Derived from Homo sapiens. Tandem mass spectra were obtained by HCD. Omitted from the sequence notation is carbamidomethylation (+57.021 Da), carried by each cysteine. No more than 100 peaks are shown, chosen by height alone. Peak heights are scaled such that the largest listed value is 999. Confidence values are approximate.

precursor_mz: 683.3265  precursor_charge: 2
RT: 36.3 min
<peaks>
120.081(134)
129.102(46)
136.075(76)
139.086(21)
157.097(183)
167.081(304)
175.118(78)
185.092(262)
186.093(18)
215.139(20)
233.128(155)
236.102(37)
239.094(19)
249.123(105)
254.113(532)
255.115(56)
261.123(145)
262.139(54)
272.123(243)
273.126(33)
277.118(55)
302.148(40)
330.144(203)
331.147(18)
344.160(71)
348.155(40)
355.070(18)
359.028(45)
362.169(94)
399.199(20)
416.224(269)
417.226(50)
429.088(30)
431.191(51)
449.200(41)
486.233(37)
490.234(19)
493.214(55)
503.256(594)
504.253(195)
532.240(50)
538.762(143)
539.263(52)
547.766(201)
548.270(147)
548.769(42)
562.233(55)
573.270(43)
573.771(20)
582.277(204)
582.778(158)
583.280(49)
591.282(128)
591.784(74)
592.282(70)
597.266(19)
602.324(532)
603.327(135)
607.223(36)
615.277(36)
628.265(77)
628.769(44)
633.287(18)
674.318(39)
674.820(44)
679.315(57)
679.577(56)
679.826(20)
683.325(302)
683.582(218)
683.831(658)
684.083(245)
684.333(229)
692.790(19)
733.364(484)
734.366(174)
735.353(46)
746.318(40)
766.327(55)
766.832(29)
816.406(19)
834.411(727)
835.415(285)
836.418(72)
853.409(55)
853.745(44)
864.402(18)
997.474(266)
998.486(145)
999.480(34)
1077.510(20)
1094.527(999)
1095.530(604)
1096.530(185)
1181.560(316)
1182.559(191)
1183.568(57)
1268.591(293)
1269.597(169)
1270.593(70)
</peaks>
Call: PSSPYTMVSPSGR
Confidence: confident, 99%
Other candidates: n/a
Modified residues: none | Chemical formula: C58H92N16O20S | Theoretical neutral mass: 1364.6395 Da | Intensity explained: 80% | Bond coverage: 10 of 12 | Taxon: Homo sapiens | Precursor neutral mass: 1364.638 Da
Peak labels:
ion	m/z
y1	175.12
y4	416.22
y5	503.26
y6	602.32
y7	733.36
y8	834.41
y9	997.47
y10	1094.53
y10 2+	547.77
y11	1181.56
y11 2+	591.28
y12	1268.59
b2	185.09
b3	272.12
b5	532.24
b6	633.29
y3-NH3	302.15
y4-NH3	399.20
y5-NH3	486.23
y8-H2O	816.41
y9-H2O 2+	490.23
y10-NH3	1077.51
y10-H2O 2+	538.76
y11-H2O 2+	582.28
b2-H2O	167.08
b3-H2O	254.11
b6-H2O	615.28
b7-H2O	746.32
a2	157.10
p-H2O 2+	674.32
p 2+	683.33
int. PY-CO	233.13
int. PY	261.12
int. SPY-H2O	330.14
int. PYT-H2O	344.16
int. SPY	348.16
int. PYT	362.17
int. SPYT	449.20
int. PYTM	493.21
int. PYTMV	592.28
int. PYTMVS	679.32
imm. Y	136.08
b2 isotope	186.09
b3-H2O isotope	255.12
b3 isotope	273.13
int. SPY-H2O isotope	331.15
y4 isotope	417.23
y10-H2O 2+ isotope	539.26
y10 2+ isotope	548.27
y10 2+ 2nd isotope	548.77
y11-H2O 2+ isotope	582.78
y11-H2O 2+ 2nd isotope	583.28
y11 2+ isotope	591.78
y6 isotope	603.33
p-H2O 2+ isotope	674.82
y7 isotope	734.37
y8 isotope	835.42
y8 2nd isotope	836.42
y9 isotope	998.49
y10 isotope	1095.53
y10 2nd isotope	1096.53
y11 isotope	1182.56
y11 2nd isotope	1183.57
y12 isotope	1269.60
y12 2nd isotope	1270.59